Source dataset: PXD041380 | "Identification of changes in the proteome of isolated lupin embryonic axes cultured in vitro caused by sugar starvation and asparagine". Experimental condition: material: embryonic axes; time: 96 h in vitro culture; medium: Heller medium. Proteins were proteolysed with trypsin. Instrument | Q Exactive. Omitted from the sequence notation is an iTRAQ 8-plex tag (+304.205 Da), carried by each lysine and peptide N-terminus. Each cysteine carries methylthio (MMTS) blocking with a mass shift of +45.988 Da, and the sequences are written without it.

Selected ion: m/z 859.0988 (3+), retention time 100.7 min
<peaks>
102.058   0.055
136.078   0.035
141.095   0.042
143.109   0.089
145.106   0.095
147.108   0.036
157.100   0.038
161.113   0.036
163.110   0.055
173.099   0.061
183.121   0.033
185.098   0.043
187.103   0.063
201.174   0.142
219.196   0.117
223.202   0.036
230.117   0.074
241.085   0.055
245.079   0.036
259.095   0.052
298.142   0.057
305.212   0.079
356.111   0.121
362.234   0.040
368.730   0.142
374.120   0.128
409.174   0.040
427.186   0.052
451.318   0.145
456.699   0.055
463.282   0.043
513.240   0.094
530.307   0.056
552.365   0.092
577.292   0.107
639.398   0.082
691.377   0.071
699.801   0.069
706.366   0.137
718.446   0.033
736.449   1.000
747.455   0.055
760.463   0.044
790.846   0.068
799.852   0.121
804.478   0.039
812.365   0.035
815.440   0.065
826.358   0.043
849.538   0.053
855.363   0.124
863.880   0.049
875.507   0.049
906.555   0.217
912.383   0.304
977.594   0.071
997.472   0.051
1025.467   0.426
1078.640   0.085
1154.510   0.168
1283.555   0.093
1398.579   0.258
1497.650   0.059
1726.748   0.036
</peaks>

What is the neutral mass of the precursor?
It is 2574.275 Da, since (m/z − 1.00728) × 3 gives that value.

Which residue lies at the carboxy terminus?
Residue: lysine (K).

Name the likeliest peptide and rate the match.
GTNECGIEDDITAGLPSTK - 99%

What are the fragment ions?
736.45 -> y4, 1025.47 -> b7, 912.38 -> b6, 906.56 -> y6, 1154.51 -> b8, 451.32 -> y1, 368.73 -> y4²⁺, 706.37 -> b4, 855.36 -> b5, 552.37 -> y2, 1078.64 -> y8, 639.40 -> y3, 305.21 -> tag ion, 977.59 -> y7, 1497.65 -> b11, 849.54 -> y5, 997.47 -> a7, 463.28 -> b2, 362.23 -> b1, 1726.75 -> b14, 718.45 -> y4-H2O

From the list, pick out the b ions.
b1, b2, b4, b5, b6, b7, b8, b11 and b14.

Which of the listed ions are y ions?
y1, y2, y3, y4, y5, y6, y7 and y8.

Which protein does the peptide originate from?
Putative cathepsin B (Lalb_Chr18g0046281, A0A6A4P418, Lupinus albus), residues 322 to 340; the same sequence is also encoded elsewhere (other genes: 1).